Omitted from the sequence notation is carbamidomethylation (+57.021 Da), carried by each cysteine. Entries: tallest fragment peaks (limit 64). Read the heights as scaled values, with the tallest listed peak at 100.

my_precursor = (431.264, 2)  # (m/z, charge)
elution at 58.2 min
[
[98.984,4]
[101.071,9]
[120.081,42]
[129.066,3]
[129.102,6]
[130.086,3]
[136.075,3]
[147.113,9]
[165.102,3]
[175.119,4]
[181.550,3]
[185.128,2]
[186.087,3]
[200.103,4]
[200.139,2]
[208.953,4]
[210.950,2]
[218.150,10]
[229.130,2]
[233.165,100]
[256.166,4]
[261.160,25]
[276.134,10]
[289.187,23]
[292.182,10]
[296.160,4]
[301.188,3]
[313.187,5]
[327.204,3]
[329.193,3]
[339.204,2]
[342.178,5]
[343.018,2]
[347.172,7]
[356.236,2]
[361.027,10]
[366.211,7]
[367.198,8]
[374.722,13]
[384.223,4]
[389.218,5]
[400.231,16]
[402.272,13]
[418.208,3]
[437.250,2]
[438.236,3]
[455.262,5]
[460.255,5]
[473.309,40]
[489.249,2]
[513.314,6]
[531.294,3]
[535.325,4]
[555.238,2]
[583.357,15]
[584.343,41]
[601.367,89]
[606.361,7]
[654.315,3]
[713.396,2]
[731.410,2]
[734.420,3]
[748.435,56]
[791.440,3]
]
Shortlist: {"IFQAIAAK": "99%"}
Modified residues: none
Explained intensity: 78%
Species: Mus musculus
Measured neutral mass: 860.513 Da
Cleavage: one end was not made by the enzyme
Residues the ladder does not order: none
Fragment ions: {"y1": 147.11, "y2": 218.15, "y3": 289.19, "y4": 402.27, "y5": 473.31, "y6": 601.37, "y6^2": 301.19, "y7": 748.44, "y7^2": 374.72, "b2": 261.16, "b3": 389.22, "b4": 460.26, "y1-H2O": 129.10, "y1-NH3": 130.09, "y2-H2O": 200.14, "y6-NH3": 584.34, "y7-NH3": 731.41, "y7-NH3^2": 366.21, "a2": 233.17, "internal AI": 185.13, "internal QA": 200.10, "internal AIA": 256.17, "internal FQ": 276.13, "internal QAI": 313.19, "internal AIAA": 327.20, "internal FQA": 347.17, "internal QAIA": 384.22, "imm Q": 101.07, "imm F": 120.08}

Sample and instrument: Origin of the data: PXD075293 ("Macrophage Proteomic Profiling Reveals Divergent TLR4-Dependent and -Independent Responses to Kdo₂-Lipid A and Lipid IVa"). Species of origin: Mus musculus. The sample: strain: immortalized bone-marrow-derived macrophages (iBMDM); material: cells; genotype: wild type; treatment: Pam3CSK4 priming then transfected Kdo2-lipid A (double stimulation); time: 6 h priming then 24 h transfection. Peptides were generated by digestion with trypsin. The mass spectrometer used was LTQ Orbitrap Elite, with HCD as the fragmentation method.